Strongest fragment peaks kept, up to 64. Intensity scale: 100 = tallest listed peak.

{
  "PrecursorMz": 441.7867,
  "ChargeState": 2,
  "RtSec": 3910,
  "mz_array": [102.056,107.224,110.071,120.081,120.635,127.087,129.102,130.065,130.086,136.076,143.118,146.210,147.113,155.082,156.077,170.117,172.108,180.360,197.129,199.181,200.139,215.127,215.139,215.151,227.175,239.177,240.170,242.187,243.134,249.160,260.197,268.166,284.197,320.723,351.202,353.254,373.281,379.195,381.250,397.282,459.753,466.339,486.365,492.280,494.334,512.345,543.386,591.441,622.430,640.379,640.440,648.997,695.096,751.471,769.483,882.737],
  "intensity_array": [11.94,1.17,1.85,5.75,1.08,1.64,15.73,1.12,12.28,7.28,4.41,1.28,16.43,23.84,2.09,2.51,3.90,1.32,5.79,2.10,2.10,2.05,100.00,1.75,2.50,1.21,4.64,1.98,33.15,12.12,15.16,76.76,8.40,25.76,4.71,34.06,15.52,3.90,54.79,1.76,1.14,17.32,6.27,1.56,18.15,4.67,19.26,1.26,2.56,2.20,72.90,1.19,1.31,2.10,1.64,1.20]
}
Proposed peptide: IEPGLLLK
Confidence: near certain
Theoretical neutral mass: 881.5586 Da; Cleavages seen: 7 of 7; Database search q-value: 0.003; Species: Homo sapiens; Measured neutral mass: 881.559 Da; Peptide ends: one end was not made by the enzyme; Stretches of unproven order: none
Labelled peaks:
  147.113 y1
  260.197 y2
  373.281 y3
  486.365 y4
  543.386 y5
  640.440 y6
  320.723 y6 2+
  769.483 y7
  243.134 b2
  129.102 y1-H2O
  130.086 y1-NH3
  242.187 y2-H2O
  751.471 y7-H2O
  379.195 b4-H2O
  492.280 b5-H2O
  215.139 a2
  127.087 internal PG-CO
  155.082 internal PG
  199.181 internal LL-CO
  227.175 internal LL
  268.166 internal PGL
  284.197 internal GLL
  381.250 internal PGLL
  397.282 internal GLLL
  494.334 internal PGLLL
  102.056 immonium E

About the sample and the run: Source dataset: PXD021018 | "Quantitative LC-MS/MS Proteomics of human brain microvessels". The sample under study is from Homo sapiens. Sample conditions: material: brain microvessels; extract: tryptic peptides (FASP). Digest: trypsin. Spectra from Q Exactive HF, fragmentation method HCD.